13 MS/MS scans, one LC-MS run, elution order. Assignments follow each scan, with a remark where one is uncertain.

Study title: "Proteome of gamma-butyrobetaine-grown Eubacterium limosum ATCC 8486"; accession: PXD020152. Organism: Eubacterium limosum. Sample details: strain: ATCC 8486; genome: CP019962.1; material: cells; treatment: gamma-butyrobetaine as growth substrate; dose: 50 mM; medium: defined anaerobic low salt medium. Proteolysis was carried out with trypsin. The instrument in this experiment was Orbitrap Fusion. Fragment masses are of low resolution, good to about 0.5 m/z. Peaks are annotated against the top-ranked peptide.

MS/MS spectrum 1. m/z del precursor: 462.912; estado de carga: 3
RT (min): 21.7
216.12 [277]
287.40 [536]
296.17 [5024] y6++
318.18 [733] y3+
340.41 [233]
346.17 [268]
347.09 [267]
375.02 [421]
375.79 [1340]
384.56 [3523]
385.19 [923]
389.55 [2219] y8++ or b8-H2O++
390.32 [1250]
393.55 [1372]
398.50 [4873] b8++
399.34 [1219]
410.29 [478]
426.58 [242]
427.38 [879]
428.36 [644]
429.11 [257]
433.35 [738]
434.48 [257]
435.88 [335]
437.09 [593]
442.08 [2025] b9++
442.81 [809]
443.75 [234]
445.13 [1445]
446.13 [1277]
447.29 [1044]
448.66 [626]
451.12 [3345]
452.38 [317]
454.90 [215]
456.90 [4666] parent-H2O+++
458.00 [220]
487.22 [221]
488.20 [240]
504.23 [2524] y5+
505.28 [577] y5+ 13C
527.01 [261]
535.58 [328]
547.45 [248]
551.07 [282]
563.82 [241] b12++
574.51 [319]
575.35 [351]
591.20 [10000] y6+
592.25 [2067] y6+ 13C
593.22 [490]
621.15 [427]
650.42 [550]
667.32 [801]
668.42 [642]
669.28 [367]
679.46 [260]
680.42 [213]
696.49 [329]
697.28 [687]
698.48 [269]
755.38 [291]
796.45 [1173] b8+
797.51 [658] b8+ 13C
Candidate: KPGLVN[Deamidated]SVSGEGNK
Assignment confidence: moderate

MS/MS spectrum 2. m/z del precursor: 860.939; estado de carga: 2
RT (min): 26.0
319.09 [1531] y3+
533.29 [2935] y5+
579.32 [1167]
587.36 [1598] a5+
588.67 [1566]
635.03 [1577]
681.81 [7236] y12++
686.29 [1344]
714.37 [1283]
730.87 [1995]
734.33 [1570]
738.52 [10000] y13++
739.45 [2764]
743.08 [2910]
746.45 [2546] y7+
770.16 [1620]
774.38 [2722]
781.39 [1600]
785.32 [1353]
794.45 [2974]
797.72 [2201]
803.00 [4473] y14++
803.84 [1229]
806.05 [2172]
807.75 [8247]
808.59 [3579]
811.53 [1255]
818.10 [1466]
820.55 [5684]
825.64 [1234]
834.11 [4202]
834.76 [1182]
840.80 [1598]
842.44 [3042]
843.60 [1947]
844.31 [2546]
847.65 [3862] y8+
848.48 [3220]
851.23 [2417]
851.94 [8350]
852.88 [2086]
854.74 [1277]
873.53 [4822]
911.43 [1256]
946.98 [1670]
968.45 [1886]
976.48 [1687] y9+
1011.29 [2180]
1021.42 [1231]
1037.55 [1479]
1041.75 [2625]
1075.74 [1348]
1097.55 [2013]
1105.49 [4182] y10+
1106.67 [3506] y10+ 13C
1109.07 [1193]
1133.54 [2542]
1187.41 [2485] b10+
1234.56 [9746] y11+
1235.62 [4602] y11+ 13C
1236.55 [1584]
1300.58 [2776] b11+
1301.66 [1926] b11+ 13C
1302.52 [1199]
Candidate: DELKEEETNVITTAK selected as M+1
Assignment confidence: very strong

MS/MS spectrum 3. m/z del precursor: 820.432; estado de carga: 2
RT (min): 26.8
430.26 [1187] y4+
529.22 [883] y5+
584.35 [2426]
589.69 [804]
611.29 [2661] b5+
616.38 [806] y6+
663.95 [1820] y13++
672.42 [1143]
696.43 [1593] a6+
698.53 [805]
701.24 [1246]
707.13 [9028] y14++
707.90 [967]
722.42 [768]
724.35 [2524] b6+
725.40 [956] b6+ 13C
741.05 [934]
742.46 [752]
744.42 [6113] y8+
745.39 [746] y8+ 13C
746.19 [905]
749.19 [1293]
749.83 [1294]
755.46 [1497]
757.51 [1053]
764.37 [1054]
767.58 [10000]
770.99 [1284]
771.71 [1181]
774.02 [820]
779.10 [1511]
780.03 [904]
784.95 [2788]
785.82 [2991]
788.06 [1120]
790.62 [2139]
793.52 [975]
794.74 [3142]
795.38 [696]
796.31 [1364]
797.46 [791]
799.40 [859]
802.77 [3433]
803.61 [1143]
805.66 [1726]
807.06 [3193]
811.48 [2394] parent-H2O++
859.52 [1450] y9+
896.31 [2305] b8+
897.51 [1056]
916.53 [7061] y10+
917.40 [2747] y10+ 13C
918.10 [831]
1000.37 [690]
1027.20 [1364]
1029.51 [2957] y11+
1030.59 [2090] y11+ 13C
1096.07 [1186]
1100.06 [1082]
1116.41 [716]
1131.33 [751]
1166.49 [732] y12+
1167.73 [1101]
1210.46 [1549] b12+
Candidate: LISC[Carbamidomethyl]HLGN[Deamidated]GASVAAIR
Assignment confidence: very strong

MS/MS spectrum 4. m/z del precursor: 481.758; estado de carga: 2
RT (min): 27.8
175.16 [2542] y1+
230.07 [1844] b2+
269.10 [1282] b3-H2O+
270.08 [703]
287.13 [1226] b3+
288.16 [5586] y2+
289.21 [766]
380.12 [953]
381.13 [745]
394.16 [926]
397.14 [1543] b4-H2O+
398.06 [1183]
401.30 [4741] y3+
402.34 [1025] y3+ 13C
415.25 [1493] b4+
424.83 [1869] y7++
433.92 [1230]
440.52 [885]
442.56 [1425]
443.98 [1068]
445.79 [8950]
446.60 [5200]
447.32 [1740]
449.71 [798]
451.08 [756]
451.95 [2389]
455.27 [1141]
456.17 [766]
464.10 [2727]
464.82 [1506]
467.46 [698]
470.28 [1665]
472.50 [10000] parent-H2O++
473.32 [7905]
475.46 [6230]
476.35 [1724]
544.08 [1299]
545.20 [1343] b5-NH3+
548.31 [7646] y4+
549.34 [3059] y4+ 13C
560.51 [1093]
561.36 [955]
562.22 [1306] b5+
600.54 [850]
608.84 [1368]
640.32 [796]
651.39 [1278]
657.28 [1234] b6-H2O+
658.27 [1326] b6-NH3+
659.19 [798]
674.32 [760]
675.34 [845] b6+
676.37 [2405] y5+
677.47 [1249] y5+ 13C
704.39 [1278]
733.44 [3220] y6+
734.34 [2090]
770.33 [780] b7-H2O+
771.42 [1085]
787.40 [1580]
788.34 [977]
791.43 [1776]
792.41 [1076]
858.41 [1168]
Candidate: NN[Deamidated]GQFLLR
Assignment confidence: strong
Next best: N[Deamidated]NGQFLLR (very weak)
Same sequence; the site is what is uncertain.

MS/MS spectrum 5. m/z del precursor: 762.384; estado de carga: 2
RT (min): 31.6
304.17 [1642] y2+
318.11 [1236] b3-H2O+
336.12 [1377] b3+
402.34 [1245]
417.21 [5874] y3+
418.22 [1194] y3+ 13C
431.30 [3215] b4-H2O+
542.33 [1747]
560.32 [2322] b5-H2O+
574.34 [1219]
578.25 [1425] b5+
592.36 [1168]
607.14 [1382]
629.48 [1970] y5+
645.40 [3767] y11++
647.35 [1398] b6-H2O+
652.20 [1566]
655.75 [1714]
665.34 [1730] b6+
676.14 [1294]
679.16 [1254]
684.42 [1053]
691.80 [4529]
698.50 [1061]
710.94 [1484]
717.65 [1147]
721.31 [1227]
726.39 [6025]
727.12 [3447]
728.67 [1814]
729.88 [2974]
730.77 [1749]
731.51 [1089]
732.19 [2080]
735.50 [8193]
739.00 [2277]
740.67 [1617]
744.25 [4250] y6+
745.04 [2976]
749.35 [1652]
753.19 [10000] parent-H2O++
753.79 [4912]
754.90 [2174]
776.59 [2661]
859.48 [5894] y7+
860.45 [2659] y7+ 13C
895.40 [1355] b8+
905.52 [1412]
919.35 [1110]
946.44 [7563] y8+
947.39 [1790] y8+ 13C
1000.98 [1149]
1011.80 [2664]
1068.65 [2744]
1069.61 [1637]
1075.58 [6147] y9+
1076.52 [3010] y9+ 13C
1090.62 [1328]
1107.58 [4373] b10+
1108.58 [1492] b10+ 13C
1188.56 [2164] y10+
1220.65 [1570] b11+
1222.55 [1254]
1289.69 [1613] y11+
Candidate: SFTIESN[Deamidated]DLVIER
Assignment confidence: very strong

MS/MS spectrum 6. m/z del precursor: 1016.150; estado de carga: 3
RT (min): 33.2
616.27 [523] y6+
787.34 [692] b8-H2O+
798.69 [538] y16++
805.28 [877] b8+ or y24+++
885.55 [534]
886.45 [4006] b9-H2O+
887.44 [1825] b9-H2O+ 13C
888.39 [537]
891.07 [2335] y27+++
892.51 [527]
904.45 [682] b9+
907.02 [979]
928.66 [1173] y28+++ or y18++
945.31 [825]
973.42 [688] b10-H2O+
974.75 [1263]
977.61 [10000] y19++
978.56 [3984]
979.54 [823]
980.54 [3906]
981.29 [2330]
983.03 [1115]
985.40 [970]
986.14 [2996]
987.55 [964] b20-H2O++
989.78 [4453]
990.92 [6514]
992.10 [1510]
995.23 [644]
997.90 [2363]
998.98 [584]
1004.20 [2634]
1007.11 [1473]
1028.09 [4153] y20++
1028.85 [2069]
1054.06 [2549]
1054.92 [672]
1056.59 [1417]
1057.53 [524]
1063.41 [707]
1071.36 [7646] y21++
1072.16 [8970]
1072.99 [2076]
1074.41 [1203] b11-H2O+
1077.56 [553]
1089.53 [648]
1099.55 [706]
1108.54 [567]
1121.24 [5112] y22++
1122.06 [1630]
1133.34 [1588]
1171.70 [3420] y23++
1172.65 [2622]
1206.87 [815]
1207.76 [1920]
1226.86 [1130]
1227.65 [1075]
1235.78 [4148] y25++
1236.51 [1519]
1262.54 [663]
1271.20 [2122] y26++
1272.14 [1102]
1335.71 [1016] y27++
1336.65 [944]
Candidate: DFIEAGATVSTPTC[Carbamidomethyl]GPC[Carbamidomethyl]LGGHMGILAAGER selected as M+1
Assignment confidence: strong

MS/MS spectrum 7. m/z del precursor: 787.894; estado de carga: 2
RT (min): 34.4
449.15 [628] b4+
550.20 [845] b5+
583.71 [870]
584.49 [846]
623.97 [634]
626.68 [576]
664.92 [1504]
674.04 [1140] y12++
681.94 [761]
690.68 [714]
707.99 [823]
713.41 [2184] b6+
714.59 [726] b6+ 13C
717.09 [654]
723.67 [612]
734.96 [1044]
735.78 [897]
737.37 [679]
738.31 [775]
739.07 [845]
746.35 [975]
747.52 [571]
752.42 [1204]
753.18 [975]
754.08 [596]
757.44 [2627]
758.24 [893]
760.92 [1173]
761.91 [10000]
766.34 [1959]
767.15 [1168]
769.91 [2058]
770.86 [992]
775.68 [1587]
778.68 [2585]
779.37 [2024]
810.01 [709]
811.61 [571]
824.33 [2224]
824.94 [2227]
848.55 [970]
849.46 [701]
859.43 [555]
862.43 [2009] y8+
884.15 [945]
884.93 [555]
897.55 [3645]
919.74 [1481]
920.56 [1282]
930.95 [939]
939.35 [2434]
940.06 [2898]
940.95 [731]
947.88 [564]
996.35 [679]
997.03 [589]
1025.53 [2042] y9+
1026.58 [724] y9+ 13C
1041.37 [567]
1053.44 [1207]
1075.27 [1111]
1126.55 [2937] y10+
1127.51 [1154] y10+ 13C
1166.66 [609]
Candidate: DLGYTYN[Deamidated]GSMLVLK
Assignment confidence: moderate

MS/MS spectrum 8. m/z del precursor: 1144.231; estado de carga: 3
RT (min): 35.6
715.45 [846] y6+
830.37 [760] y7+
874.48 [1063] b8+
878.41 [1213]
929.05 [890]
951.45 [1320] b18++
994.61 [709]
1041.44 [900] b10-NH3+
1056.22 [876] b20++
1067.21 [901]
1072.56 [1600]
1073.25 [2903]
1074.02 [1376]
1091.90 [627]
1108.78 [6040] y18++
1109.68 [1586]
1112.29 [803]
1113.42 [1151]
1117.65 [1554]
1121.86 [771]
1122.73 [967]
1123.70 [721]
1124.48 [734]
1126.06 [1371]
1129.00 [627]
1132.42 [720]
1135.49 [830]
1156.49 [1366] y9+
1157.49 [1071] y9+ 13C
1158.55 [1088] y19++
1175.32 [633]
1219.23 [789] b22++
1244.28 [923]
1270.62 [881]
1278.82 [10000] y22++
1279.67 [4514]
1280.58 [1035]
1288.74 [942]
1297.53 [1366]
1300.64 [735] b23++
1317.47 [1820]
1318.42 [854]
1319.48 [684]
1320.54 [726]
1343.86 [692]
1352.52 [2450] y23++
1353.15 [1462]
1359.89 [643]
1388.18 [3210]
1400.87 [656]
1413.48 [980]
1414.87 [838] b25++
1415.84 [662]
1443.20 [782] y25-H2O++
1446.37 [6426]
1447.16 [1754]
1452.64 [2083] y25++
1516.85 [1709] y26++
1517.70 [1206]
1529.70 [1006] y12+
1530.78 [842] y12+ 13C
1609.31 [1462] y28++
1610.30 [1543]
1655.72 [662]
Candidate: VIGQEEAFPSGVLHTGDYPLYYYDLQNNVK selected as M+1
Assignment confidence: strong

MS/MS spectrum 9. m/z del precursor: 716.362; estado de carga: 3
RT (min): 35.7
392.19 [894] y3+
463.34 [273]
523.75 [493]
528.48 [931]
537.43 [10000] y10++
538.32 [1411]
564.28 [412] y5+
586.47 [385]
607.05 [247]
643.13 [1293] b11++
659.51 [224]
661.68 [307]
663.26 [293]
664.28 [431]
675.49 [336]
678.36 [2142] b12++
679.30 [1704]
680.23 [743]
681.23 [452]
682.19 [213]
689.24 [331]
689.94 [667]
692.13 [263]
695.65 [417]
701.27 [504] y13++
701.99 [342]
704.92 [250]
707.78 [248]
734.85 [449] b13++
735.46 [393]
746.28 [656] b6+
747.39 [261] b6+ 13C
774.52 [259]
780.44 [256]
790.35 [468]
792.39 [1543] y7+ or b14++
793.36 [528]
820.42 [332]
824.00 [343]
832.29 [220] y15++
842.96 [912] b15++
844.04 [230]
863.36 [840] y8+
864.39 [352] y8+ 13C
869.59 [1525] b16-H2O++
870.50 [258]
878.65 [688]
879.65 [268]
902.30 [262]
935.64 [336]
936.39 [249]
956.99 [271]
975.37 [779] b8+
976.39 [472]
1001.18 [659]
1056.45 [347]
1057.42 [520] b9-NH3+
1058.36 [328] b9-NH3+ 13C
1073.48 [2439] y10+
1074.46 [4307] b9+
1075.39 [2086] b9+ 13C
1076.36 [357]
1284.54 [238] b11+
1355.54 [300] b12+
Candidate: LLQEN[Deamidated]FDNVPLALDTANMK
Assignment confidence: moderate
Next best: LLQ[Deamidated]ENFDNVPLALDTANMK (very weak); LLQENFDN[Deamidated]VPLALDTANMK (very weak)
Same sequence; the site is what is uncertain.

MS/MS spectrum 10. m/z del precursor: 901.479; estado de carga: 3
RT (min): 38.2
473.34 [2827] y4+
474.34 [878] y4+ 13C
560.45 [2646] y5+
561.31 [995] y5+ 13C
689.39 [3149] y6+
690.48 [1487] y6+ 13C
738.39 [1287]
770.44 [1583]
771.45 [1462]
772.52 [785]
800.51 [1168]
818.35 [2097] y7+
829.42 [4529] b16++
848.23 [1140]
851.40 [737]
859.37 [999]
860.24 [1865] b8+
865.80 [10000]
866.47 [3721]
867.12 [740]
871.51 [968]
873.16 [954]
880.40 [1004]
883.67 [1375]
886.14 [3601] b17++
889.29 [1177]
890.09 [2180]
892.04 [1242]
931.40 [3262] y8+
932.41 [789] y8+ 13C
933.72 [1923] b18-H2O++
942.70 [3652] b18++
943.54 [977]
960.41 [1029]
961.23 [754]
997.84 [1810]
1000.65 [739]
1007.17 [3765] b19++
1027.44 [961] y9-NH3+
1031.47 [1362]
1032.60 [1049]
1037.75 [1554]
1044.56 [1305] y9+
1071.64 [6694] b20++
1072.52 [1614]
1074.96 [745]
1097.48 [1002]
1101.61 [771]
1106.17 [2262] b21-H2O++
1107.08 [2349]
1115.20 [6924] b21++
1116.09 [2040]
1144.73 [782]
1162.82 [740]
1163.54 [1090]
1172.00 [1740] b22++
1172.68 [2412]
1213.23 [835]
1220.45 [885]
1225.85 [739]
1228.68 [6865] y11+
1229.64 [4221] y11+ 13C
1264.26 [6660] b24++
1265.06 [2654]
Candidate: TPPHNLEAEQSVLGAILLEESNIAR selected as M+1
Assignment confidence: strong

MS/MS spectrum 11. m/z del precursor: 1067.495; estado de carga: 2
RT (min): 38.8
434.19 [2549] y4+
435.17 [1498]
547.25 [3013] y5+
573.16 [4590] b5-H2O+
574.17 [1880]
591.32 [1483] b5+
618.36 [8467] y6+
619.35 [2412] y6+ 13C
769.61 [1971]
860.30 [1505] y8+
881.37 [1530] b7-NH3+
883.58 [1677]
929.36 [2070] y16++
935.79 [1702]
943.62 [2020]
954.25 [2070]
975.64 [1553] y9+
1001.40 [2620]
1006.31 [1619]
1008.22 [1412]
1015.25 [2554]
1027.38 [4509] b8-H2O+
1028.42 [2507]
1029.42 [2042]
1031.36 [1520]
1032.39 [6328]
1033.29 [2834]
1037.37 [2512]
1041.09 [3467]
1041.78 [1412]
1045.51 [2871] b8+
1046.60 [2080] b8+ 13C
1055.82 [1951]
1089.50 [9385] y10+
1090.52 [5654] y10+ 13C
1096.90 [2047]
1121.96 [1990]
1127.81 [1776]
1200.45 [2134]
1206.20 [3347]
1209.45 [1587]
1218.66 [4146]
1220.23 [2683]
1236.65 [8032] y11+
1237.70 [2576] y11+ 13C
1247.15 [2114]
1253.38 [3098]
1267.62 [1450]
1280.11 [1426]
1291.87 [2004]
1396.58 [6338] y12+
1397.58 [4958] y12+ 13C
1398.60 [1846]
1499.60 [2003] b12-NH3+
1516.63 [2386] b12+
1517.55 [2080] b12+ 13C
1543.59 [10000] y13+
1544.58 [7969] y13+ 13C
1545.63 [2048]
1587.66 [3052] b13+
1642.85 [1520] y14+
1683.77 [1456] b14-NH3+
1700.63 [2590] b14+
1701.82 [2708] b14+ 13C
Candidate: EFTNVFC[Carbamidomethyl]FNDQ[Deamidated]IALGAMR
Assignment confidence: strong
Next best: EFTNVFC[Carbamidomethyl]FN[Deamidated]DQIALGAMR (very weak)
Same sequence; the site is what is uncertain.

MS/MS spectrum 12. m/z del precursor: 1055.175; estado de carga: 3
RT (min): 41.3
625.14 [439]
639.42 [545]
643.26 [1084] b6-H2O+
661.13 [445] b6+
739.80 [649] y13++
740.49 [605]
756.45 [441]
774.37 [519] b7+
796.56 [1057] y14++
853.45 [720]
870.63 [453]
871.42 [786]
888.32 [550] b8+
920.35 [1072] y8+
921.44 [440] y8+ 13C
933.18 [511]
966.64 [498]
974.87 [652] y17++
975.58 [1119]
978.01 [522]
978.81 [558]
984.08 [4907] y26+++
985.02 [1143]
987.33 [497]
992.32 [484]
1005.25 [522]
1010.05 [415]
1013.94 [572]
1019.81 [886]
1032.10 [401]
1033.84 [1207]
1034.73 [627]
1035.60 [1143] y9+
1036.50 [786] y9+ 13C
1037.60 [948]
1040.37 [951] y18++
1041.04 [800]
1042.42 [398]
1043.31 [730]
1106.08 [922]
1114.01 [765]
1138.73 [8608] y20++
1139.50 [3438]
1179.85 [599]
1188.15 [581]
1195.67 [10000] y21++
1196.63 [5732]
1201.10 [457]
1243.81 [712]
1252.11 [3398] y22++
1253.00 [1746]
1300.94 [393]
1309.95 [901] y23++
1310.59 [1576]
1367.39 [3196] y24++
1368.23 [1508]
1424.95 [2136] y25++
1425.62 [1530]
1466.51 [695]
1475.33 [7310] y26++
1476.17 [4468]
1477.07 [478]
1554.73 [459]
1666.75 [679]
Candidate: TLTDDDINPVMDEILSDLKN[Deamidated]GFNAQLRD
Assignment confidence: weak
Next best: TLTDDDINPVMDEILSDLKNGFN[Deamidated]AQLRD (very weak); TLTDDDINPVMDEILSDLKNGFNAQ[Deamidated]LRD (very weak)
Same sequence; the site is what is uncertain.

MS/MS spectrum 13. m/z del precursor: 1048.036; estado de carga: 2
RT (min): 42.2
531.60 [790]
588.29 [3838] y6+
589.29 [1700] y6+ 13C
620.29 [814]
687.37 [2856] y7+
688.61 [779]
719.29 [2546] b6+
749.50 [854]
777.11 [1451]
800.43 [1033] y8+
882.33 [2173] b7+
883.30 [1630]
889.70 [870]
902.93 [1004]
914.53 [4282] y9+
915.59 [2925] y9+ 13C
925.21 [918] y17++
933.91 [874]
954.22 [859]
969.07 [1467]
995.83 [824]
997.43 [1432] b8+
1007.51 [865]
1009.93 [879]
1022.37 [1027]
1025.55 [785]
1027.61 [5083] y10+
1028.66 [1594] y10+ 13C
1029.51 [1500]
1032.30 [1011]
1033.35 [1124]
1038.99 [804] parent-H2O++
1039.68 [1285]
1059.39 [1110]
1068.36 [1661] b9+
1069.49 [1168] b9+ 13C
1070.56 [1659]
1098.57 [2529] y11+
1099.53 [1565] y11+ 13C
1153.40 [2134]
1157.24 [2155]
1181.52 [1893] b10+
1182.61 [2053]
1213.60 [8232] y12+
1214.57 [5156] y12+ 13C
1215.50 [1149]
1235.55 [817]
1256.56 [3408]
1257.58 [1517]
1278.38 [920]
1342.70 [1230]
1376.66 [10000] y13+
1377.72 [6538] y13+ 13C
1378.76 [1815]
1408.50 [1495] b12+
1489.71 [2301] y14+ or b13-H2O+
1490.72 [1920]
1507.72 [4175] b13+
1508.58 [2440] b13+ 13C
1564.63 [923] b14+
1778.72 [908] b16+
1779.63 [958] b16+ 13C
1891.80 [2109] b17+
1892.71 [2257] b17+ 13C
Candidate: VFDDEIYN[Deamidated]ALNLVGDVLGK
Assignment confidence: very strong